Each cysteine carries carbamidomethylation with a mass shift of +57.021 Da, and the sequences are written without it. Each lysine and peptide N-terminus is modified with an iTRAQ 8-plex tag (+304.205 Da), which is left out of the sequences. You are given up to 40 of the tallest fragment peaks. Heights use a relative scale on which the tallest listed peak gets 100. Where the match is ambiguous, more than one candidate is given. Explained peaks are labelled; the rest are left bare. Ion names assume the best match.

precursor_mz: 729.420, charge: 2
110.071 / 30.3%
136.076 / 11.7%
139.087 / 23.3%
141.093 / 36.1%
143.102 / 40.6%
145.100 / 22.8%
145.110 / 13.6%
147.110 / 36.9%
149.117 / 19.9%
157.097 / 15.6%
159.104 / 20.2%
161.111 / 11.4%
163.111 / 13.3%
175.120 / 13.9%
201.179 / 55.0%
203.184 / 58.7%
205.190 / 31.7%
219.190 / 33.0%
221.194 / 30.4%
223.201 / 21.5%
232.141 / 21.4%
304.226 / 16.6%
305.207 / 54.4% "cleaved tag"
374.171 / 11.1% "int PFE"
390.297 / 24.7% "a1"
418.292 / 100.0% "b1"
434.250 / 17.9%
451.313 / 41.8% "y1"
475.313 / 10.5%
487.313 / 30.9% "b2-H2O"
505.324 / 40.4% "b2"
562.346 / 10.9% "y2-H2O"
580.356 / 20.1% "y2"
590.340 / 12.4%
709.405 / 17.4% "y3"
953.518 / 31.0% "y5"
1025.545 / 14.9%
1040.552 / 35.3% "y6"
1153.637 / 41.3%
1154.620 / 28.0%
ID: ISPFEEK, 99%
PTMs: only the fixed ones
Calculated mass: 1456.8387 Da
Cleavages seen: 5 of 6
Observed mass: 1456.825 Da
Order taken from the database: P3-F4

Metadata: The sample was sourced from Sus scrofa domesticus. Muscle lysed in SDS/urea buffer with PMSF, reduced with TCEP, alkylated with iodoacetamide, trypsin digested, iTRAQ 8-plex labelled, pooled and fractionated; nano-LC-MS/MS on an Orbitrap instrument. Digested with trypsin. Mass spectrometer Orbitrap Fusion, fragmentation HCD.